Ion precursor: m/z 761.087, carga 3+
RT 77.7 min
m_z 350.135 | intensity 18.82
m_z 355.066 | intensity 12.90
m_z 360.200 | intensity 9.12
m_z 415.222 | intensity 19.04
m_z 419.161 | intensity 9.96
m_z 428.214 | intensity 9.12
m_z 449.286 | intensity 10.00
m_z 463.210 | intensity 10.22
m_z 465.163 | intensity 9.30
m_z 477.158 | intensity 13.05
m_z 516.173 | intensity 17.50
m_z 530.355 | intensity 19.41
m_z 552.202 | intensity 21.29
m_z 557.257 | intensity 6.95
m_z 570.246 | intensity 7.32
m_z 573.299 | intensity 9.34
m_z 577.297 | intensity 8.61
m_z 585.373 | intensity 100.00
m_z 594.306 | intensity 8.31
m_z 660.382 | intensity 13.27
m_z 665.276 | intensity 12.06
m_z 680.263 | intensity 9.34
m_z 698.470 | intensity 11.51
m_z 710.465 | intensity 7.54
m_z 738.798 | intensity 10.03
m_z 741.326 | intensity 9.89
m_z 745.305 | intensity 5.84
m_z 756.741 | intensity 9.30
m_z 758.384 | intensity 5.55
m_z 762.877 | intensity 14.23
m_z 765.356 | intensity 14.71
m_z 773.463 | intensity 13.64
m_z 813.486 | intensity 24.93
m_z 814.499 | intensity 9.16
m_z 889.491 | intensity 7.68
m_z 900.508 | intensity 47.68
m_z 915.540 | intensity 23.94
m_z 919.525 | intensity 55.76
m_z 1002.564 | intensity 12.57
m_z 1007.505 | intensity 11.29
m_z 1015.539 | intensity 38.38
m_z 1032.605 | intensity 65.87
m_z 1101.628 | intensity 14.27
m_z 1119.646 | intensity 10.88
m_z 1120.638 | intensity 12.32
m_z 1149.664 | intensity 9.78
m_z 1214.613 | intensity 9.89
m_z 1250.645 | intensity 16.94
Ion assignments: y5 585.37, y6 +L 698.47, y7 +D 813.49, y8 +S 900.51, y9 +D 1015.54, b4 449.29, b8 919.53, b9 +L 1032.61, b10 +S 1119.65, y10-NH3(2+) 573.30, b10-H2O 1101.63, SFD internal 350.14, FDSD internal 465.16
Possible sequences:
* LVVHLEDLLSFDSDLPSLIR	0.90
Modified residues: none
Molecular formula: C104H169N25O32
Neutral mass: 2280.239 Da
Order not fixed by the main ion series: L1-H4, L5-L8, P16-R20

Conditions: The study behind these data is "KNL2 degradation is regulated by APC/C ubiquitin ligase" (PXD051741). Taxonomy: Arabidopsis thaliana. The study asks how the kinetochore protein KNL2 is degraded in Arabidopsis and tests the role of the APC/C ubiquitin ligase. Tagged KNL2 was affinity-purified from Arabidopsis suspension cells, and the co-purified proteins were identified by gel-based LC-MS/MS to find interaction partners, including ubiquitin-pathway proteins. Sample conditions: extract: IgG bead affinity purification, in-gel tryptic digest. Protein cleavage by trypsin. Tandem mass spectra were obtained on maXis.